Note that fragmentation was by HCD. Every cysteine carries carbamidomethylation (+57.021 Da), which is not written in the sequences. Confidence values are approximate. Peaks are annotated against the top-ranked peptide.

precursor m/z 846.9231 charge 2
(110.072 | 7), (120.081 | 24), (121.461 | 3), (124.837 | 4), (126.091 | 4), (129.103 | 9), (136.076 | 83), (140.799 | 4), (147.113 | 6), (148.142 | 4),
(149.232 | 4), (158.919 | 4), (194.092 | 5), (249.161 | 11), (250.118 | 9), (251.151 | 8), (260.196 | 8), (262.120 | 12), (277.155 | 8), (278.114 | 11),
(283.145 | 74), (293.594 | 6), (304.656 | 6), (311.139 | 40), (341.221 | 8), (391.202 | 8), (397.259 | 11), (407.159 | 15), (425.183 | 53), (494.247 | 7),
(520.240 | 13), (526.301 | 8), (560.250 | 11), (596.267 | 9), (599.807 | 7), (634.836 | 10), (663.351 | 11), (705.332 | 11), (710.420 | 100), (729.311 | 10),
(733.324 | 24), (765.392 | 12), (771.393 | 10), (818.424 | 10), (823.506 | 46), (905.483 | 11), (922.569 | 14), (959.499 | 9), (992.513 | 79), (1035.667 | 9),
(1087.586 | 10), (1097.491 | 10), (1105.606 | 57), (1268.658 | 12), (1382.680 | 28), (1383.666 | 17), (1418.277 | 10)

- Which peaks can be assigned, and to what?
  147.113 y1 +K, 260.196 y2 +L, 397.259 y3 +H, 526.301 y4 +E, 663.351 y5 +H, 905.483 y7 +EL, 992.513 y8 +S, 1105.606 y9 +L, 1268.658 y10 +Y, 634.836 y10^2, 1382.680 y11 +N, 765.392 y12^2 +F, 311.139 b2 +YF, 425.183 b3 +N, 129.103 y1-H2O, 1087.586 y9-H2O, 283.145 a2, 249.161 int. YL-CO, 250.118 int. NY-CO, 251.151 int. LH, 262.120 int. FN, 277.155 int. YL, 278.114 int. NY, 110.072 imm(H), 120.081 imm(F), 136.076 imm(Y)

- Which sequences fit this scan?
  - YFNYLSELHEHLK | almost certain, 99%

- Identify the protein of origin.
  Rho GTPase-activating protein 8 (ARHGAP8, P85298), residues 169 to 181.

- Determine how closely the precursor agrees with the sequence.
  The theoretical m/z is 846.9227, which gives an error of +0.5 ppm.

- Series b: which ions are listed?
  b2 and b3.